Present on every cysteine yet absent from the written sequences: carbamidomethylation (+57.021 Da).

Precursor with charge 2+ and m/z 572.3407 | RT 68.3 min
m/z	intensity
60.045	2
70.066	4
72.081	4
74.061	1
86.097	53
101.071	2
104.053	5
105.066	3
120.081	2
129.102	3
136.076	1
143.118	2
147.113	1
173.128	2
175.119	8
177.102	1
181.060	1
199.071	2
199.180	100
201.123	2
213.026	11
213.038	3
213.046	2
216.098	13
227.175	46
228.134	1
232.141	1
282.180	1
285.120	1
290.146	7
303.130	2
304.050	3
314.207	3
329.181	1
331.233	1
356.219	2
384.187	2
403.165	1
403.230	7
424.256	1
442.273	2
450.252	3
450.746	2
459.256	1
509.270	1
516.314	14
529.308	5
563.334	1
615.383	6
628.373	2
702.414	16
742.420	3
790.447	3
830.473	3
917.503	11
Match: LISQSVLIDR
ID confidence: very strong, 99%
Alternatives: n/a
Theoretical neutral mass: 1142.6659 Da
Mass error: +0.8 ppm
Share of listed intensity explained: 82%
Bonds covered: 8 of 9
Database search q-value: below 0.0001
Protein's organism: Cryptococcus neoformans
Measured neutral mass: 1142.667 Da
Annotated peaks: {"immonium S": 60.045, "immonium V": 72.081, "immonium L/I": 86.097, "immonium Q": 101.071, "int IS-CO": 173.128, "y1": 175.119, "a2": 199.180, "int IS": 201.123, "int SQ": 216.098, "b2": 227.175, "int SQS-H2O": 285.120, "y2": 290.146, "int SQS": 303.130, "b3": 314.207, "int ISQ": 329.181, "y3": 403.230, "b4-H2O": 424.256, "y8-H2O++": 450.252, "y8-NH3++": 450.746, "y8++": 459.256, "y4": 516.314, "precursor-H2O++": 563.334, "y5": 615.383, "b6": 628.373, "y6": 702.414, "y7": 830.473, "y8": 917.503}

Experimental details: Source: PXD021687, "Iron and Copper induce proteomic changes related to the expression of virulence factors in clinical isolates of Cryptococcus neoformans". The biological source of the sample is Cryptococcus neoformans VNI. Experimental condition: strain: clinical isolate 2807 (VNI); material: cytoplasmic protein extract of yeast cells; medium: minimal medium. The sample was digested using trypsin. The measurements were made on Q Exactive HF.